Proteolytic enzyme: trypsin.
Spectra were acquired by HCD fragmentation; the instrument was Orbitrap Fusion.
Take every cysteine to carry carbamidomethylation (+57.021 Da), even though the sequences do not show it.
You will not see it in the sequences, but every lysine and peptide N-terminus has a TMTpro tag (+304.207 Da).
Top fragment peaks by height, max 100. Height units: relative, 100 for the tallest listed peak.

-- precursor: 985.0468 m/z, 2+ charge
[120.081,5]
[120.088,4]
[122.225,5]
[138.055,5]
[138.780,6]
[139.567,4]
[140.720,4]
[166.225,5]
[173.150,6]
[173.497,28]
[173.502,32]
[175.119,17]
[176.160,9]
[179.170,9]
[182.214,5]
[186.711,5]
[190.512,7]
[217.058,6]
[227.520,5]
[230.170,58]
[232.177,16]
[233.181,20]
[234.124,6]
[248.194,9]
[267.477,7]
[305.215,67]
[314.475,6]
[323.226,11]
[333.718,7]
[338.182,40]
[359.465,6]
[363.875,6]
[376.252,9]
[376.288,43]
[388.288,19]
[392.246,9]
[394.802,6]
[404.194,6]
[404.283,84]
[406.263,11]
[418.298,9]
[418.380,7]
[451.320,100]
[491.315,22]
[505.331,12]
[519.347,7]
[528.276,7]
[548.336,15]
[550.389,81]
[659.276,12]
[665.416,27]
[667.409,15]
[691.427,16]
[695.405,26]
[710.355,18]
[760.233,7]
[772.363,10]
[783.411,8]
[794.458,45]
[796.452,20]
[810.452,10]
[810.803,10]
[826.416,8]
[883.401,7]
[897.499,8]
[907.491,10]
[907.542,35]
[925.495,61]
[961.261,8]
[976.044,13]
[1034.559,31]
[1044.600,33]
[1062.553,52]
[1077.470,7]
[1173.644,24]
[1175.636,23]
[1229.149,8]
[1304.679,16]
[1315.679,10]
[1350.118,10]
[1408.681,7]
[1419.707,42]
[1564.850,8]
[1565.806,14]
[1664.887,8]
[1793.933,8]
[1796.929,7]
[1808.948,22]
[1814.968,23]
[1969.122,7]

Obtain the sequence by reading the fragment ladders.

Since the precursor at m/z 985.0468 has charge 2+, its neutral mass is 1968.079 Da.

Reading the y ions from the C-terminus, with water plus a proton (19.018) as the start:
y1 451.320: +432.302 = K(+304.21)
y2 550.389: +99.069 = V
y3 665.416: +115.027 = D
y4 794.458: +129.042 = E
y5 907.542: +113.084 = L/I
y6 1044.600: +137.058 = H
y7 1173.644: +129.044 = E
y ion 1565.806: +392.162 = a gap (residues unknown)
MH+ - last y ion: 403.28 = V with the terminal +304.21

b series read N-terminus first; origin at a proton (1.007):
b1 404.283: +403.276 = V with the terminal +304.21
b2 491.315: +87.032 = S
b3 548.336: +57.021 = G
b4 695.405: +147.069 = F
b5 796.452: +101.047 = T
b6 925.495: +129.043 = E
b7 1062.553: +137.058 = H
b8 1175.636: +113.083 = L/I
b9 1304.679: +129.043 = E
b10 1419.707: +115.028 = D
Interval from the last b ion to the full peptide (MH+ less H2O): 531.37 = possibly K(+304.21) + V (order not shown)

The peptide matched here is VSGFTEHIEDVK; its mass is calculated as 1968.081 Da. Telling L from I takes more than these masses.

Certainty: very strong
Annotated peaks:
imm(F)	120.081
whole tag	305.215
a1+	376.288
b1+	404.283
y1+	451.320
b2+	491.315
b3+	548.336
y2+	550.389
y3+	665.416
a4+	667.409
b4+	695.405
b10++	710.355
y11++	783.411
y4+	794.458
b5+	796.452
a6+	897.499
b6-H2O+	907.491
y5+	907.542
b6+	925.495
parent-H2O++	976.044
a7+	1034.559
y6+	1044.600
b7+	1062.553
y7+	1173.644
b8+	1175.636
b9+	1304.679
b10+	1419.707
y11+	1565.806